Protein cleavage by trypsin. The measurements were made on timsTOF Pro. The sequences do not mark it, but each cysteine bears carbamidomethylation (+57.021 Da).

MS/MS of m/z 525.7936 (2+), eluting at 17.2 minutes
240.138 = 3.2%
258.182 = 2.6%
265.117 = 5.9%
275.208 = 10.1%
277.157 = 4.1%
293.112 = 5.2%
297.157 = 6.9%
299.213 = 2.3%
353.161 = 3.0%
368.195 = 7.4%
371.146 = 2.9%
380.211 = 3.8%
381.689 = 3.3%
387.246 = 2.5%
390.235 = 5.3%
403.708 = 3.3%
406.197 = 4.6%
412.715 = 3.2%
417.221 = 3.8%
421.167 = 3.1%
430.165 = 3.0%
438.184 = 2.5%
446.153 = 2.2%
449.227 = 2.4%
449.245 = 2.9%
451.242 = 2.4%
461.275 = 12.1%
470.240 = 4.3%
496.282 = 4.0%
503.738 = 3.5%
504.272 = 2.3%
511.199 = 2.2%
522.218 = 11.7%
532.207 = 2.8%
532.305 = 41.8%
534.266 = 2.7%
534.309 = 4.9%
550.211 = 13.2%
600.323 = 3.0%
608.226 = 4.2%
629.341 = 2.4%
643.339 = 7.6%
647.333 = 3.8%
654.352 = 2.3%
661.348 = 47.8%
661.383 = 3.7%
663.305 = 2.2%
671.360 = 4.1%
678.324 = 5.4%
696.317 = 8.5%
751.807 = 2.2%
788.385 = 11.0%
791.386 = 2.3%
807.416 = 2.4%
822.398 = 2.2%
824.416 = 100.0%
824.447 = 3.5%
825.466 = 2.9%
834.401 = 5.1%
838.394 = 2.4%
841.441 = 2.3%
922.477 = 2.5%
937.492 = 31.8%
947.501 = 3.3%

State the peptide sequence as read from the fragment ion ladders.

Precursor record: m/z 525.7936 | charge 2+ | neutral mass 1049.573 Da.

y series from the C-terminal end, starting value H2O + H+ (19.018):
y2 275.208: +256.190 = possibly K + K
y 461.275: +186.067 = a gap that could be W, or A + D, or E + G
y 532.305: +71.030 = A
y 661.348: +129.043 = E
y 824.416: +163.068 = Y
y 937.492: +113.076 = L/I
The whole peptide (MH+) lies 113.09 above the last y ion, matching L/I

With a proton (1.007) as the starting point, the b ladder from the N-terminus reads:
b 390.235: +389.228 = an unassigned stretch
b 647.333: +257.098 = a gap that could be A + W, or C(+57.02) + P, or E + Q
From: last b ion; to: whole peptide (MH+ - H2O); difference: 385.24 = an unassigned stretch

From b 647.333, y 461.275 and the neutral mass: 57.02 = G
From b 647.333, y 275.208 and the neutral mass: 129.05 = E

So far the sequence reads LLYEAGE{256.190}, with masses in place of the unread parts. Read L as L or I.

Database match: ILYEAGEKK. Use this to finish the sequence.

KK accounts for the 256.190 gap (calc. 256.190).
The whole peptide comes to 1049.576 Da, against 1049.573 measured.

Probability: 0.99
Matched peaks: 258.182 y2-NH3+; 265.117 YE-CO internal; 275.208 y2+; 293.112 YE internal; 390.235 b3+; 403.708 y7-H2O++; 406.197 LYE internal; 412.715 y7++; 421.167 YEAG internal; 461.275 y4+; 532.305 y5+; 629.341 b6-H2O+; 643.339 y6-H2O+; 647.333 b6+; 661.348 y6+; 824.416 y7+; 937.492 y8+